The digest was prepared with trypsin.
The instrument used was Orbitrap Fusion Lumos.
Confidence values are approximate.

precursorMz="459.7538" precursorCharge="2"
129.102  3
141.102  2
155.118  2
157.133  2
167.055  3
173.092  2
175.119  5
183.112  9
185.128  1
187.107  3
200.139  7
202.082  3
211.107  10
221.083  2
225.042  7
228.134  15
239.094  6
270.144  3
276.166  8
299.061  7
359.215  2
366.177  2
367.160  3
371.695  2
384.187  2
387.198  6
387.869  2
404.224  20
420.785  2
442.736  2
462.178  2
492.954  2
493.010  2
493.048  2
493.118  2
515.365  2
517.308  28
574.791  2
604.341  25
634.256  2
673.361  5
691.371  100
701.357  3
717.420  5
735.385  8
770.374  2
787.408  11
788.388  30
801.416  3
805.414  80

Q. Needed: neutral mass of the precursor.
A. Using (m/z − 1.00728) × 2, the mass is 917.493 Da.

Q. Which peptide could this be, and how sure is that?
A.
1. INSSIQTR, 99%

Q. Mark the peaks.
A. 175.12: y1; 200.14: a2; 202.08: internal NS; 211.11: b2-NH3; 228.13: b2; 276.17: y2; 384.19: b4-H2O; 387.20: y3-NH3; 404.22: y3; 517.31: y4; 604.34: y5; 673.36: y6-H2O; 691.37: y6; 787.41: y7-H2O; 788.39: y7-NH3; 805.41: y7

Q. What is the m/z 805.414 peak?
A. The peak at m/z 805.414 is the ion y7, which here means the last 7 residues (NSSIQTR), charge 1+.

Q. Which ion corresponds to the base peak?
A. Peak at m/z 691.371, assigned y6: the last 6 residues (SSIQTR), charge 1+.